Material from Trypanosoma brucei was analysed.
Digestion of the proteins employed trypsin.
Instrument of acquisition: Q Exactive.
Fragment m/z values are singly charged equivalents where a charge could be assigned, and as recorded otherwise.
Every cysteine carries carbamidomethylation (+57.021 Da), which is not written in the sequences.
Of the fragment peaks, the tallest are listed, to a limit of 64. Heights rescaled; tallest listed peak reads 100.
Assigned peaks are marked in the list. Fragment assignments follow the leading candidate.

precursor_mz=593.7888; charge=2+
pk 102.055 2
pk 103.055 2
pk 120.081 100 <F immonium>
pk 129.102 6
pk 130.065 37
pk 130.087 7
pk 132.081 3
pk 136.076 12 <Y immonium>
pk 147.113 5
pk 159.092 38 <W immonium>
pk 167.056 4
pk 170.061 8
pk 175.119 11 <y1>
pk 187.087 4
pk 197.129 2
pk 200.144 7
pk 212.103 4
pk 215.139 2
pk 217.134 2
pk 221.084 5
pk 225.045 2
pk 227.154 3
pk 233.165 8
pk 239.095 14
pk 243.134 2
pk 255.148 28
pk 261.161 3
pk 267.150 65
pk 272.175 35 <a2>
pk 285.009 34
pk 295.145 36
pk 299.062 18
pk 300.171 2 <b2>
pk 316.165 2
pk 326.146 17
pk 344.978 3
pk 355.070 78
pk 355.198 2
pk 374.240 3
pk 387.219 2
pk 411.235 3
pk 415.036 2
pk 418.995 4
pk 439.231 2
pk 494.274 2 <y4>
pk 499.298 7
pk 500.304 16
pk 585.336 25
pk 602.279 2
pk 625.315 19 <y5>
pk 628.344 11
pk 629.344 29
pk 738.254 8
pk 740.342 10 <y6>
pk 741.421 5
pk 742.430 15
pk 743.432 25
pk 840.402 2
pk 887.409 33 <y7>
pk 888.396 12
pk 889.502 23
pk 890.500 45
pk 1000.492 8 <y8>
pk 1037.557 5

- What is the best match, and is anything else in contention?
  WLFDMYGVR 0.99